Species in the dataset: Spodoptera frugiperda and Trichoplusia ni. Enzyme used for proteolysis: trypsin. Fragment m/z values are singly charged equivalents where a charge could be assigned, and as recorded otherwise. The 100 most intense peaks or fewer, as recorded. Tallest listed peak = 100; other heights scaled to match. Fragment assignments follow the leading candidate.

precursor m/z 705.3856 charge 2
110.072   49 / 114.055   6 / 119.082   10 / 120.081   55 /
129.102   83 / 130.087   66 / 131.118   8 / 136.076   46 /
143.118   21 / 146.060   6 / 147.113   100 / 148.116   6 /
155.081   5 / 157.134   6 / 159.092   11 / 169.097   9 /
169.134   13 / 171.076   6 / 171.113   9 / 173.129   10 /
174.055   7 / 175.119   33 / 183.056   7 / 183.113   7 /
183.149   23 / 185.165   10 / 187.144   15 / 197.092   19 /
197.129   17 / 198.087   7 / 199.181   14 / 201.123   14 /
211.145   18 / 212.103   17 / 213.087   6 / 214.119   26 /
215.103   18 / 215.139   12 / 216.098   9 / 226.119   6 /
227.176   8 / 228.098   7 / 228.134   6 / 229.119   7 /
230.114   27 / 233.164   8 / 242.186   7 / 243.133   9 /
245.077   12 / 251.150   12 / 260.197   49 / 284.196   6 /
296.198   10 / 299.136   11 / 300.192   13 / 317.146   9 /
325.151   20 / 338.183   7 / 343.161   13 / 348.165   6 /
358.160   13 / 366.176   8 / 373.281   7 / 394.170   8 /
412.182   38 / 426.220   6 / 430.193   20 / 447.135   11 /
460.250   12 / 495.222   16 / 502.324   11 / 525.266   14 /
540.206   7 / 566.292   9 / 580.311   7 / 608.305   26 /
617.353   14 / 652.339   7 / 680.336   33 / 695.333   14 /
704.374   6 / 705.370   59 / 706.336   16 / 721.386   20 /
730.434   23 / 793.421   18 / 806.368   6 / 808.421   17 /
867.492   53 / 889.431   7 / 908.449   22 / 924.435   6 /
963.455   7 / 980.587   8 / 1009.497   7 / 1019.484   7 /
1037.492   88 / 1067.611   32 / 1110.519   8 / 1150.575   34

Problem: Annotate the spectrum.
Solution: 147.113 is y1 +K | 260.197 is y2 +I | 373.281 is y3 +I | 502.324 is y4 +E | 617.353 is y5 +D | 730.434 is y6 +L | 867.492 is y7 +H | 980.587 is y8 +L | 1067.611 is y9 +S | 114.055 is b1 +[+42.0106]-A | 215.103 is b2 +T | 343.161 is b3 +Q | 430.193 is b4 +S | 680.336 is b6 +LH | 793.421 is b7 +L | 908.449 is b8 +D | 1037.492 is b9 +E | 1150.575 is b10 +I | 129.102 is y1-H2O | 130.087 is y1-NH3 | 242.186 is y2-H2O | 197.092 is b2-H2O | 325.151 is b3-H2O | 412.182 is b4-H2O | 525.266 is b5-H2O | 1019.484 is b9-H2O | 652.339 is a6 | 1009.497 is a9 | 173.129 is internal SL-CO | 183.113 is internal SL-H2O | 198.087 is internal QS-H2O | 199.181 is internal II-CO | 201.123 is internal SL | 212.103 is internal TQ-H2O | 215.139 is internal EI-CO | 216.098 is internal QS | 227.176 is internal II | 229.119 is internal LD | 230.114 is internal TQ | 243.133 is internal EI | 245.077 is internal DE | 251.150 is internal LH | 299.136 is internal TQS-H2O | 317.146 is internal TQS | 338.183 is internal SLH | 358.160 is internal LDE | 366.176 is internal HLD | 495.222 is internal HLDE | 110.072 is H immonium | 148.116 is y1 13C

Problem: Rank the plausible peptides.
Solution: [+42.0106]-ATQSLHLDEIIK - 99%

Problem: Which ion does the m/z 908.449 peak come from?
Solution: At m/z 908.449: b8, corresponding to the first 8 residues (ATQSLHLD), charge 1+.

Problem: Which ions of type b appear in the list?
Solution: b1, b2, b3, b4, b6, b7, b8, b9 and b10.

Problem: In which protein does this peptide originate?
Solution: Beta-ureidopropionase (LOC118273984, A0A9R0DC17, Spodoptera frugiperda), residues 2 to 13.

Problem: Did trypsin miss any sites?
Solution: No missed cleavages.